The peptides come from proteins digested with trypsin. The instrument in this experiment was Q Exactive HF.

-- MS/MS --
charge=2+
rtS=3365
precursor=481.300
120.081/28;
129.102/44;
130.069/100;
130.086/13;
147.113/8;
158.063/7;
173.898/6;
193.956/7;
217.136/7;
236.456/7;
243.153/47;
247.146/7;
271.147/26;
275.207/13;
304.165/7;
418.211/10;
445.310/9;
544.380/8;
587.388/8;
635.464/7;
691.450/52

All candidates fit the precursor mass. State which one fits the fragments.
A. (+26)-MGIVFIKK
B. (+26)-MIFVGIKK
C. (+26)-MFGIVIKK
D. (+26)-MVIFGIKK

Answer: B
For the b and y ions, the match counts are 3 for A, 8 for B, 3 for C and 4 for D.

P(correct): 85%
What each peak is:
- y1, 147.113
- y2, 275.207
- y4, 445.310
- y5, 544.380
- y6, 691.450
- b1, 158.063
- b2, 271.147
- b3, 418.211
- y1-H2O, 129.102
- y1-NH3, 130.086
- a1, 130.069
- a2, 243.153
- int. FVG, 304.165
- immonium F, 120.081